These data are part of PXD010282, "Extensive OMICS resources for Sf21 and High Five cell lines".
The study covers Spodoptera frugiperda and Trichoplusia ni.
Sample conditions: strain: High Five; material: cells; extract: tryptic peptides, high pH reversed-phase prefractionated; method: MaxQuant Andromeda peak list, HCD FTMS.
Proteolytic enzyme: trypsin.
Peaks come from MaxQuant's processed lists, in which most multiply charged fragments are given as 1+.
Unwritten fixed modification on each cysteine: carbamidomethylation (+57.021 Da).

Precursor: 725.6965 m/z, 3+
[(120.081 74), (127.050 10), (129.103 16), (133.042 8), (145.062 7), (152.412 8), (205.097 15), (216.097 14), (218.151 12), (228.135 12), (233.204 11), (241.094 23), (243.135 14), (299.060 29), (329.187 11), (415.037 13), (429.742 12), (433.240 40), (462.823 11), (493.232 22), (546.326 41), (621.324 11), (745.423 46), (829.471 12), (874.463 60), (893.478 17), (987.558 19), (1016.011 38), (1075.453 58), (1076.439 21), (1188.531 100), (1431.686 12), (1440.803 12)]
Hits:
- [Carbamyl]-TNMEDDRVAILEAQLSQAK (confidence 0.85)
Theoretical neutral mass: 2174.0637 Da; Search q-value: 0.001
Matched peaks: {"y2": 218.15, "y4": 433.24, "y5": 546.33, "y7": 745.42, "y8": 874.46, "y9": 987.56, "y16++": 893.48, "y18++": 1016.01, "b1": 145.06, "b9": 1075.45, "b10": 1188.53, "y1-H2O": 129.10, "y3-NH3": 329.19, "b2-H2O": 241.09, "internal-SQ": 216.10, "internal-LE": 243.14}